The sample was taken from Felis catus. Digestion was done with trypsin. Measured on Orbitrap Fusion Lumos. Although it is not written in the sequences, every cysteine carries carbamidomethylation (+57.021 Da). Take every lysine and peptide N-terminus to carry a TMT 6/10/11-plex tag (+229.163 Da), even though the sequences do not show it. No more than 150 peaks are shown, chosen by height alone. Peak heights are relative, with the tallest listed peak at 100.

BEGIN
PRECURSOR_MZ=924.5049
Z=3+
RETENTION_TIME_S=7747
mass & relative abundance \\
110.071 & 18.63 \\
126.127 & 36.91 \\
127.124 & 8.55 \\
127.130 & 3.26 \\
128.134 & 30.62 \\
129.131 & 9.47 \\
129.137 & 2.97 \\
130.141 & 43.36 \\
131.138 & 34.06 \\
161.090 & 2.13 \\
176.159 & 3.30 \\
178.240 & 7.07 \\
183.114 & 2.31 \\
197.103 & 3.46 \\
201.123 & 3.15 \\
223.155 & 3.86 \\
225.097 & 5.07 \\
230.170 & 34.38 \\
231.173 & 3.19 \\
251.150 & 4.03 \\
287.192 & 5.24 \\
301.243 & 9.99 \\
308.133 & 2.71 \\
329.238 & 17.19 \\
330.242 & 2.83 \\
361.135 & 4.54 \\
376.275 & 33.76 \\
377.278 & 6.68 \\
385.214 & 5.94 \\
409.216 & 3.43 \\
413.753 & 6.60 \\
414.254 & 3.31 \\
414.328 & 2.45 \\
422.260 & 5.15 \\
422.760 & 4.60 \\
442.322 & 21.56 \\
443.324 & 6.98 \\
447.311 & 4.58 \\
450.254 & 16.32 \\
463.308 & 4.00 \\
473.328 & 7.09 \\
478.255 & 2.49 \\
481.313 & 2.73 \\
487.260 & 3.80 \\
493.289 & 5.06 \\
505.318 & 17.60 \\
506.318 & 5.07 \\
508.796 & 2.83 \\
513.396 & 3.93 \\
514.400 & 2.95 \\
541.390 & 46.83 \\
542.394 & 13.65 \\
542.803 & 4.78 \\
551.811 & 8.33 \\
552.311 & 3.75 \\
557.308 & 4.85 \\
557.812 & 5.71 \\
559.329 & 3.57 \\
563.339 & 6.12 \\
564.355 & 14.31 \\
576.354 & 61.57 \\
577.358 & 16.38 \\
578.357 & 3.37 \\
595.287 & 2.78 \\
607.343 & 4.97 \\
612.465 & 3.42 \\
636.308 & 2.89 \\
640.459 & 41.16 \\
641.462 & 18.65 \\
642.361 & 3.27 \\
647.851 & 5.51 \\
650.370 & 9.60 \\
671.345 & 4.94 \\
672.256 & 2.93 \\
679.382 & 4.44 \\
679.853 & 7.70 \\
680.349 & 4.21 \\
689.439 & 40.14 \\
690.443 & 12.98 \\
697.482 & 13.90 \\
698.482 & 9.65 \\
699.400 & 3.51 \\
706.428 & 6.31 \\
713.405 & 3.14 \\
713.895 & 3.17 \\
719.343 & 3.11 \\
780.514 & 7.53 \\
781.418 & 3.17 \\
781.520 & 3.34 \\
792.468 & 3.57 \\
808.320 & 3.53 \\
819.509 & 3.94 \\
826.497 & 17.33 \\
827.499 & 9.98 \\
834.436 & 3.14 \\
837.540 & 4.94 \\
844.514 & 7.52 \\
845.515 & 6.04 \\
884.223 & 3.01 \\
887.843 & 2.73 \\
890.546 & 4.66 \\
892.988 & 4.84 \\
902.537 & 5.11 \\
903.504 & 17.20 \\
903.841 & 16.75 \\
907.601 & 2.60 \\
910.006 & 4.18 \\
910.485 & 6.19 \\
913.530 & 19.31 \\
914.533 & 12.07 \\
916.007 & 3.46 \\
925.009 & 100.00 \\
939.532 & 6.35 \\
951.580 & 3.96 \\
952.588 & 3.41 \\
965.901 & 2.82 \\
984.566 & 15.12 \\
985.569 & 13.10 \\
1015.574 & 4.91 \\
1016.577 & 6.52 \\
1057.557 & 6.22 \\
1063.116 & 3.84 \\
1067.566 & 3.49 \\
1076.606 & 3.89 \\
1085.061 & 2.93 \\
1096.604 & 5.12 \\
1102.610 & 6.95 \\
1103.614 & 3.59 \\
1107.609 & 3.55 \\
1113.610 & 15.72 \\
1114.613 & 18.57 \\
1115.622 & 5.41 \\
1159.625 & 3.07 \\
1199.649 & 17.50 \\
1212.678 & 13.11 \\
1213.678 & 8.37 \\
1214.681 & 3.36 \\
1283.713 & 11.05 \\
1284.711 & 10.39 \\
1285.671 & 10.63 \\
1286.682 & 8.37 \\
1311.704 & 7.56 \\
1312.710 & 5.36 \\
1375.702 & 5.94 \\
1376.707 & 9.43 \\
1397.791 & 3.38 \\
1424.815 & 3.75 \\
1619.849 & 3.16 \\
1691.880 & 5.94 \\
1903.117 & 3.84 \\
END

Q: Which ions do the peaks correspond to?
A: 376.28 y1 +K | 505.32 y2 +E | 576.35 y3 +A | 689.44 y4 +L | 826.50 y5 +H | 413.75 y5^2+ | 913.53 y6 +S | 984.57 y7 +A | 1113.61 y8 +E | 557.31 y8^2+ | 1212.68 y9 +V | 1283.71 y10 +A | 642.36 y10^2+ | 329.24 b1 +V | 442.32 b2 +L | 541.39 b3 +V | 640.46 b4 +V | 697.48 b5 +G | 844.51 b6 +M(ox) | 1015.57 b8 +GN | 1102.61 b9 +S | 1159.63 b10 +G | 1375.70 b12 +TD | 559.33 y3-NH3 | 780.51 b6-CH4SO | 837.54 b7-CH4SO | 951.58 b8-CH4SO | 1311.70 b12-CH4SO | 301.24 a1 | 414.33 a2 | 513.40 a3 | 612.47 a4 | 197.10 SH-CO internal | 223.16 HL-CO internal | 225.10 SH internal | 251.15 HL internal | 361.14 SGTD internal | 409.22 ASHL internal | 110.07 imm. H | 230.17 whole tag | 126.13 reporter ion | 127.12 reporter ion | 127.13 reporter ion | 128.13 reporter ion | 129.13 reporter ion | 129.14 reporter ion | 130.14 reporter ion | 131.14 reporter ion | 231.17 whole tag isotope | 330.24 b1 isotope | 377.28 y1 isotope | 414.25 y5^2+ isotope | 443.32 b2 isotope | 506.32 y2 isotope | 542.39 b3 isotope | 557.81 y8^2+ isotope | 577.36 y3 isotope | 578.36 y3 2nd isotope | 641.46 b4 isotope | 690.44 y4 isotope | 698.48 b5 isotope | 781.52 b6-CH4SO isotope | 827.50 y5 isotope | 845.52 b6 isotope | 914.53 y6 isotope | 952.59 b8-CH4SO isotope | 985.57 y7 isotope | 1103.61 b9 isotope | 1114.61 y8 isotope | 1115.62 y8 2nd isotope | 1213.68 y9 isotope | 1214.68 y9 2nd isotope | 1284.71 y10 isotope | 1312.71 b12-CH4SO isotope | 1376.71 b12 isotope

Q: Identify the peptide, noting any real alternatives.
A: {"VLVVGM(ox)GNSGTDIAVEASHLAEK": 0.99}

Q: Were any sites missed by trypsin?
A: It has none.